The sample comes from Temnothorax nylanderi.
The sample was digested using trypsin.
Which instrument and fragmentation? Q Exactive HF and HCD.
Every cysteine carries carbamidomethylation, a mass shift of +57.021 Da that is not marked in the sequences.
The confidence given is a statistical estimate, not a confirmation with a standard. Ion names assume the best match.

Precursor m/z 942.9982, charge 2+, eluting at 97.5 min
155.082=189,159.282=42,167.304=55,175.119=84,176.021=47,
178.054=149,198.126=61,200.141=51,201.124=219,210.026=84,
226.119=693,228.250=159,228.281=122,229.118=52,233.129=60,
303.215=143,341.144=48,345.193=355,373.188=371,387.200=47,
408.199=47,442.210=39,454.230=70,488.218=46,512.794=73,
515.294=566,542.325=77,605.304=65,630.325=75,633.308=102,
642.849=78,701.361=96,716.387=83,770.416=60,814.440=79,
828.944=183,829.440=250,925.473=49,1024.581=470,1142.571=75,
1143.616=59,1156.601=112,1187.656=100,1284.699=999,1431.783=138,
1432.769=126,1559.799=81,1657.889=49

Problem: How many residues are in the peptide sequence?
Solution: Its length is 17 residues.

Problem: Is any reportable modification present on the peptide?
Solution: No, there is none to report.

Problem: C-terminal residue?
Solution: The residue is lysine (K).

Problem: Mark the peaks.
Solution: 303.215 y2 +RK, 515.294 y4 +PD, 630.325 y5 +D, 701.361 y6 +A, 814.440 y7 +I, 1024.581 y9 +PI, 512.794 y9²⁺, 1187.656 y10 +Y, 1284.699 y11 +P, 642.849 y11²⁺, 1431.783 y12 +F, 716.387 y12²⁺, 828.944 y15²⁺ +PGA, 229.118 b2 +DI, 454.230 b5 +PGA, 201.124 a2, 155.082 internal-PG, 226.119 internal-PGA, 373.188 internal-PGAF, 633.308 internal-PGAFPY, 829.440 y15²⁺ M+1

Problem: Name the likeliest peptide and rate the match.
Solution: {"DIPGAFPYPIIADPDRK": "confident"}

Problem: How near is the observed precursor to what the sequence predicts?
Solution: Since the calculated m/z is 942.9964, the error works out to +2.0 ppm.

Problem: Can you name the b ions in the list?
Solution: b2 and b5.

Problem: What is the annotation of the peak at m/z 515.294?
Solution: m/z 515.294 corresponds to y4, i.e. the last 4 residues (PDRK), charge 1+.

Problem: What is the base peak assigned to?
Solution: You are looking at y11 at m/z 1284.699, which corresponds to the last 11 residues (PYPIIADPDRK), charge 1+.